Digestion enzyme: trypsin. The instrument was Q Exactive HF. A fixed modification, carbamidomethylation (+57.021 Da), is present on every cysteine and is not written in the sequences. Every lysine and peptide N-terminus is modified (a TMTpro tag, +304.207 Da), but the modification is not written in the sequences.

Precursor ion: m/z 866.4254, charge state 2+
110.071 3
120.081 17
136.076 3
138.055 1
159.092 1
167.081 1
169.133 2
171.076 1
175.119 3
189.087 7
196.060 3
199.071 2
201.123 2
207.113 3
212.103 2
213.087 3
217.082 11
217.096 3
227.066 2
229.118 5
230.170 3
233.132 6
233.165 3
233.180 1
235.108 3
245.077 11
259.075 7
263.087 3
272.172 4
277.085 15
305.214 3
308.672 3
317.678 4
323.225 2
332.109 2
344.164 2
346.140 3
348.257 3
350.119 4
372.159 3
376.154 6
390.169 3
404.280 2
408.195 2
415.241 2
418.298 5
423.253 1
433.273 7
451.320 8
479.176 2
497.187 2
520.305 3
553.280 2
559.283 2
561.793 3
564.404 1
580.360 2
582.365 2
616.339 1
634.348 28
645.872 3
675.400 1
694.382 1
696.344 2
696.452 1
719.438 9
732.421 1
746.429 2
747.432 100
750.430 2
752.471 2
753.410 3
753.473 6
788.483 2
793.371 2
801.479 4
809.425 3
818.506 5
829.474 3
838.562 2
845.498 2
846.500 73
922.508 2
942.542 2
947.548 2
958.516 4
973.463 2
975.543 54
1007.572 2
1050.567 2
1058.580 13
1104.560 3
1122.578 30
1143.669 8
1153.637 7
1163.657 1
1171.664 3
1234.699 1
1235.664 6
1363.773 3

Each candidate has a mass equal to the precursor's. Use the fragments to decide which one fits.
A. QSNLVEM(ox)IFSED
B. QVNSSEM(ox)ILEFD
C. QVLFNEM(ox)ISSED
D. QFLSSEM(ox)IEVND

Option A: QSNLVEM(ox)IFSED. Match counts for b and y ions: 11 for A, 1 for B, 3 for C and 1 for D.

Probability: 99%
Peak identities:
m/z 120.081: imm(F)
m/z 189.087: SE-CO internal
m/z 199.071: SE-H2O internal
m/z 201.123: VE-CO internal
m/z 207.113: FS-CO internal
m/z 217.082: SE internal
m/z 217.096: FS-H2O internal
m/z 229.118: VE internal
m/z 235.108: FS internal
m/z 245.077: y(2)-H2O+
m/z 259.075: EM(ox)-H2O internal
m/z 263.087: y(2)+
m/z 277.085: EM(ox) internal
m/z 305.214: intact tag
m/z 332.109: y(3)-H2O+
m/z 350.119: y(3)+
m/z 372.159: EM(ox)I-H2O internal
m/z 376.154: VEM(ox) internal
m/z 390.169: EM(ox)I internal
m/z 408.195: M(ox)IF internal
m/z 433.273: b(1)+
m/z 479.176: y(4)-H2O+
m/z 497.187: y(4)+
m/z 520.305: b(2)+
m/z 616.339: b(3)-H2O+
m/z 634.348: b(3)+
m/z 719.438: a(4)+
m/z 747.432: b(4)+
m/z 818.506: a(5)+
m/z 829.474: b(5)-NH3+
m/z 846.500: b(5)+
m/z 947.548: a(6)+
m/z 958.516: b(6)-NH3+
m/z 975.543: b(6)+
m/z 1058.580: b(7)-CH4SO+
m/z 1104.560: b(7)-H2O+
m/z 1122.578: b(7)+
m/z 1171.664: b(8)-CH4SO+
m/z 1235.664: b(8)+